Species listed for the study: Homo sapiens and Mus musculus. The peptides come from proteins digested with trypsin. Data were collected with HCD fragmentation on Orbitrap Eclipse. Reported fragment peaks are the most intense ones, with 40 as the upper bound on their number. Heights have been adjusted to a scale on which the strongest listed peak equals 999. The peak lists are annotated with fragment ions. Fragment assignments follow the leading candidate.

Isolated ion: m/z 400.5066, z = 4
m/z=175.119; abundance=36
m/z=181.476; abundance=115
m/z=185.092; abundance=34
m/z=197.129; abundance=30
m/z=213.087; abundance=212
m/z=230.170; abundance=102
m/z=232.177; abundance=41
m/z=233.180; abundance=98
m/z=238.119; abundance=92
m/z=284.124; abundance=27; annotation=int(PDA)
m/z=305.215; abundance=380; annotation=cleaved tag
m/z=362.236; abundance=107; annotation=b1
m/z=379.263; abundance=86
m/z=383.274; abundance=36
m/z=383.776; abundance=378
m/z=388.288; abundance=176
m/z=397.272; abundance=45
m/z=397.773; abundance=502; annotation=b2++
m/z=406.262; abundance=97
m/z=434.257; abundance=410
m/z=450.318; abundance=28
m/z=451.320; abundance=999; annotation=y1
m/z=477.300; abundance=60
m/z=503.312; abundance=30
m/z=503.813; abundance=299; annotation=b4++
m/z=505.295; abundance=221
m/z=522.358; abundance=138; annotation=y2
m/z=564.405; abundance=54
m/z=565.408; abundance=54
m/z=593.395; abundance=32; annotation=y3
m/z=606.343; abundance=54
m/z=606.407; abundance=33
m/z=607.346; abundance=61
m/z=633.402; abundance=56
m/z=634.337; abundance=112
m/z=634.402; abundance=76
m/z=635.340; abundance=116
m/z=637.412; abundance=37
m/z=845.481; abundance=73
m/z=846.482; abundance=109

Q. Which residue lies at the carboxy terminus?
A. K, that is, lysine.

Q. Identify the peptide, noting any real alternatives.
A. [+304.2071]-GK[+304.2071]PDAAK[+304.2071]
Confidence: very high
Also possible: n/a